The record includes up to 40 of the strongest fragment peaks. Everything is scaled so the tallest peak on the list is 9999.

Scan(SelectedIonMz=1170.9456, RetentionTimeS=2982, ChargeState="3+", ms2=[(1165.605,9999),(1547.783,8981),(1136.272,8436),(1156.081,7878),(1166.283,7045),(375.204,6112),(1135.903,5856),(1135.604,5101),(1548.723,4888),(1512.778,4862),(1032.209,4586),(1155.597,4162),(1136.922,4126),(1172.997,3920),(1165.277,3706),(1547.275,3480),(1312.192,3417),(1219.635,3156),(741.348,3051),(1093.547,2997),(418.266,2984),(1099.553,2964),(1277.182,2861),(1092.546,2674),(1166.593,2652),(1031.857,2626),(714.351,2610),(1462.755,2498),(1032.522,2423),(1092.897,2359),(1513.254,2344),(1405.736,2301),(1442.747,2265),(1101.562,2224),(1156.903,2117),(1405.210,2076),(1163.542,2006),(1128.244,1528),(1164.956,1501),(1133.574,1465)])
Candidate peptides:
  IFNITDNAAIKPGTPLYAAHFRPGQYVDVTAK, carrying a sodium ion in place of a proton (+21.982 Da) at an undetermined site (40%)
  another sequence or form (60%)
Precursor neutral mass: 3509.815 Da
Annotation:
* 418.266 = y_4
* 1099.553 = y_10
* 1155.597 = y_21^2+
* 1219.635 = y_22^2+
* 375.204 = b_3
* 1547.275 = b_28^2+
* 1164.956 = precursor-H2O^3+
* 1165.277 = precursor-NH3^3+
* 1165.605 = precursor-NH3^3+ isotope
* 1547.783 = b_28^2+ isotope

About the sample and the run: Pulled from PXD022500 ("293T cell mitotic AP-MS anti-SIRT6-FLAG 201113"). Organism: Homo sapiens. Conditions of this sample: strain: HEK293T; material: cells; treatment: paclitaxel (mitotic arrest); time: mitosis; medium: DMEM with 10% fetal bovine serum; extract: anti-FLAG immunoprecipitation, in-gel digest. Digestion was done with trypsin. The fragmentation method was HCD, and the measurements were made on Q Exactive HF.